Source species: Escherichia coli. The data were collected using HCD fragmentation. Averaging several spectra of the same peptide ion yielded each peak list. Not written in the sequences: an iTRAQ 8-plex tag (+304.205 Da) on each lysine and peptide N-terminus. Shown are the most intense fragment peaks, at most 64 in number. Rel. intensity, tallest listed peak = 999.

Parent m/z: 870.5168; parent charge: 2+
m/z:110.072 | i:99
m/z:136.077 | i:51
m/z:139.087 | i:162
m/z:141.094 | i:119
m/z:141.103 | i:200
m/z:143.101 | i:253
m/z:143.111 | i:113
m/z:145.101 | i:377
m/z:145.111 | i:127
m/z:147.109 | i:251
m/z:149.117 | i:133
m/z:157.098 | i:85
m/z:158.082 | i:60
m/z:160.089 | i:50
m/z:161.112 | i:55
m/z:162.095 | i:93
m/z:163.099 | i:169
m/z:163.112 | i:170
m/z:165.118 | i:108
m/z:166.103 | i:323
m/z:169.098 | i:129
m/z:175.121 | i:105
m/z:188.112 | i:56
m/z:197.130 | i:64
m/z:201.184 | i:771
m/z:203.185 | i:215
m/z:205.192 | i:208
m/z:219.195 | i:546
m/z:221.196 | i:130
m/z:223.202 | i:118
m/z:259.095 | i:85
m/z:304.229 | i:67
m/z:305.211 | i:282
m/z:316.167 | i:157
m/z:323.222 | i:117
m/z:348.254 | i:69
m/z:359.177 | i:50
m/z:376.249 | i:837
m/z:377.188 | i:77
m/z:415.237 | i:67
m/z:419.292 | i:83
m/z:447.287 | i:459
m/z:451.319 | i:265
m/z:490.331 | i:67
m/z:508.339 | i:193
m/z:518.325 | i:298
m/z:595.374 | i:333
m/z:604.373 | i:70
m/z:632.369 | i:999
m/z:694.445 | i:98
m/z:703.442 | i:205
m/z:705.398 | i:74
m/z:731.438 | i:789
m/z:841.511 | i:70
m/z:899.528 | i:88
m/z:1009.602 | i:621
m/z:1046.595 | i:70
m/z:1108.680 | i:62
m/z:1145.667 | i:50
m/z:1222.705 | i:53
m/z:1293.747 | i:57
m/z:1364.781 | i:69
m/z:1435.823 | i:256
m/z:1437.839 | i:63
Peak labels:
- 451.319: y1 +K
- 508.339: y2 +G
- 595.374: y3 +S
- 694.445: y4 +V
- 841.511: y5 +F
- 1009.602: y7 +PA
- 1108.680: y8 +V
- 1222.705: y9 +N
- 1293.747: y10 +A
- 1364.781: y11 +A
- 376.249: b1 +A
- 447.287: b2 +A
- 518.325: b3 +A
- 632.369: b4 +N
- 731.438: b5 +V
- 899.528: b7 +PA
- 1046.595: b8 +F
- 1145.667: b9 +V
- 348.254: a1
- 419.292: a2
- 490.331: a3
- 604.373: a4
- 703.442: a5
- 141.103: int(PA-CO)
- 169.098: int(PA)
- 197.130: int(VP)
- 316.167: int(PAF)
- 415.237: int(VPAF)
- 305.211: tag ion
Match: AAANVPAFVSGK 0.99
Modified residues: only the fixed ones; Backbone bonds with an ion: 10 of 11; Protein match: DNA-binding protein HU-alpha (hupA, P0ACF0); Residues: 72-83; Organism: Escherichia coli